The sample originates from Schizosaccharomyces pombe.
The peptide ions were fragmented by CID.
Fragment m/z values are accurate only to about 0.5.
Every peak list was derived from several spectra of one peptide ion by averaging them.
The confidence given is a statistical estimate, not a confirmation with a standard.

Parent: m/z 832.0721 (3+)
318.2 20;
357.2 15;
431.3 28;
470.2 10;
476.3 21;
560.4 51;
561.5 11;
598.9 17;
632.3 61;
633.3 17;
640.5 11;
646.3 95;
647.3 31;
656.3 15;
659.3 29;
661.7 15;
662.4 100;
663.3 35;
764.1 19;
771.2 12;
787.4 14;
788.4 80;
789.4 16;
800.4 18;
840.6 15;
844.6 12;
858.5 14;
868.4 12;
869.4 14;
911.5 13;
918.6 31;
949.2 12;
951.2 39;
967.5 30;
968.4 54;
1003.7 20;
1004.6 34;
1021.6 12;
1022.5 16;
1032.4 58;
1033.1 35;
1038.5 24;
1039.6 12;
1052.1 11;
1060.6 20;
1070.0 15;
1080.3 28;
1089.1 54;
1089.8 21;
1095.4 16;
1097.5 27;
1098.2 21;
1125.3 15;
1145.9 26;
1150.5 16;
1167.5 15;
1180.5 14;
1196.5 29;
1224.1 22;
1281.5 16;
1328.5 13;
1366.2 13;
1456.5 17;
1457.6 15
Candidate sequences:
  LNEIGEAIQEVMESYEVEINGK | confident, 99%
Mods: none | Formula: C107H172N26O40S | Cleavages seen: 16 of 21 | Source protein: Methionine aminopeptidase 2 (fma2, O60085) | Organism: Schizosaccharomyces pombe
Labelled peaks: 318.2 -> y(3) +NGK, 431.3 -> y(4) +I, 560.4 -> y(5) +E, 659.3 -> y(6) +V, 788.4 -> y(7) +E, 951.2 -> y(8) +Y, 476.3 -> y(8)^2, 1038.5 -> y(9) +S, 1167.5 -> y(10) +E, 764.1 -> y(13)^2 +EVM, 1070.0 -> y(19)^2, 357.2 -> b(3) +LNE, 470.2 -> b(4) +I, 656.3 -> b(6) +GE, 840.6 -> b(8) +AI, 1097.5 -> b(10) +QE, 1196.5 -> b(11) +V, 598.9 -> b(11)^2, 1456.5 -> b(13) +ME, 918.6 -> b(16)^2 +SYE, 1032.4 -> b(18)^2 +VE, 1089.1 -> b(19)^2 +I, 1145.9 -> b(20)^2 +N, 1150.5 -> y(10)-NH3, 1060.6 -> y(19)-H2O^2, 968.4 -> b(9) or b(17)^2, 561.5 -> y(5)+i, 789.4 -> y(7)+i, 1039.6 -> y(9)+i, 1457.6 -> b(13)+i